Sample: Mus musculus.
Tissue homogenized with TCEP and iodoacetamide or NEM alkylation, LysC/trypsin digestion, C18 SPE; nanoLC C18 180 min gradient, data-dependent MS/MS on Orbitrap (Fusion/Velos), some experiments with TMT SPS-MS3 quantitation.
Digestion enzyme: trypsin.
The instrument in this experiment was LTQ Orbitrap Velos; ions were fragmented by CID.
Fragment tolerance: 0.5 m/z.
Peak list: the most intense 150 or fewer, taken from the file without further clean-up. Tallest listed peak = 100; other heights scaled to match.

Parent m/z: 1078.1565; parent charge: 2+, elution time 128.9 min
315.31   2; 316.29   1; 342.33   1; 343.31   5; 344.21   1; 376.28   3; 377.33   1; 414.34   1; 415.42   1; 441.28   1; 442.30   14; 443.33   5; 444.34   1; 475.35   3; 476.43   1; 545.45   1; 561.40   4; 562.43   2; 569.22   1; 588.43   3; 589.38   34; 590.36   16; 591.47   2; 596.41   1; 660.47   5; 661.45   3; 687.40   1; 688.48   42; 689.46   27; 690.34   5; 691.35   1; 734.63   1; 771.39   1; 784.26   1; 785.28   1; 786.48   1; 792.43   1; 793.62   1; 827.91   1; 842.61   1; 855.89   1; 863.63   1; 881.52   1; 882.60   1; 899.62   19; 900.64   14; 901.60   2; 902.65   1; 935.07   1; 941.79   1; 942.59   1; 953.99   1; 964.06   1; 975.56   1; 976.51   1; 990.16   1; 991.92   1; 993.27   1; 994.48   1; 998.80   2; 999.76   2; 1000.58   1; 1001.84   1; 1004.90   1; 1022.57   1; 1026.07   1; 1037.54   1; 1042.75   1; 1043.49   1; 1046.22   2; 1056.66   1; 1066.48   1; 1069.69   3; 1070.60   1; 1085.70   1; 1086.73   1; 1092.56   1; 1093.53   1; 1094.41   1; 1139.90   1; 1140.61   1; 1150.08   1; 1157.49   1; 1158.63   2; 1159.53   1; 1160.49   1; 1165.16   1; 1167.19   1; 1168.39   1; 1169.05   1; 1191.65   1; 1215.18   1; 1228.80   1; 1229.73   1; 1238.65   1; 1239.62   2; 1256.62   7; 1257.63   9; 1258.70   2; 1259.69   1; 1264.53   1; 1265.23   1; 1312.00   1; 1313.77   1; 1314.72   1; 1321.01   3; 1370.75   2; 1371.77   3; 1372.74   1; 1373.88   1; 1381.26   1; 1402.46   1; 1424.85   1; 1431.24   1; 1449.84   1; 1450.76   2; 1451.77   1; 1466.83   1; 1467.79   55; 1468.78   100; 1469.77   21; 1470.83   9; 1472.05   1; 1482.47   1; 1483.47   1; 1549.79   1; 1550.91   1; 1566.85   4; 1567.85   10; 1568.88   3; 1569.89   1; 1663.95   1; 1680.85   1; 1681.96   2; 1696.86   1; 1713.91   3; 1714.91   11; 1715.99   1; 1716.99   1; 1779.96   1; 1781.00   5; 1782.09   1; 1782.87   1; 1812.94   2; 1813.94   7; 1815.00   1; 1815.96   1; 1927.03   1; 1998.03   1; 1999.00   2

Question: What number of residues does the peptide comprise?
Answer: Residue count: 15.

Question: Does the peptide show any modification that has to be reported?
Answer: Yes, a TMT 6/10/11-plex tag on the N-terminus, N-ethylmaleimide on C7 and a TMT 6/10/11-plex tag on K15.

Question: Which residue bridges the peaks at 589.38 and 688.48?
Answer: The observed gap, 99.10, agrees with the residue mass of valine (V), 99.07.

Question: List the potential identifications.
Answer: [TMT6plex]-IVFVPGC[Nethylmaleimide]SVPLTIVK[TMT6plex]
Estimated probability: 0.99

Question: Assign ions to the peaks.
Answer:
343.31 → b1
376.28 → y1
377.33 → y1 isotope
442.30 → b2
443.33 → b2 isotope
475.35 → y2
476.43 → y2 isotope
561.40 → a3
588.43 → y3
589.38 → b3
590.36 → b3 isotope
660.47 → a4
688.48 → b4
689.46 → y4
690.34 → y4 isotope
899.62 → y6
900.64 → y6 isotope
998.80 → y7
1239.62 → b9-NH3
1256.62 → b9
1450.76 → y11-NH3
1451.77 → y11-NH3 isotope
1467.79 → y11
1566.85 → y12
1567.85 → b12
1568.88 → b12 isotope
1713.91 → y13

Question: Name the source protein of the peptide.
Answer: Arginine--tRNA ligase, cytoplasmic (Rars1, Q9D0I9), residues 363 to 377.

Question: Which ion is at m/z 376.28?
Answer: The peak at m/z 376.28 is assigned to y1, which represents the last residue (K), charge 1+.

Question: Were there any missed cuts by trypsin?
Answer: No missed sites.

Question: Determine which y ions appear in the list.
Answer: y1, y2, y3, y4, y6, y7, y11, y12 and y13.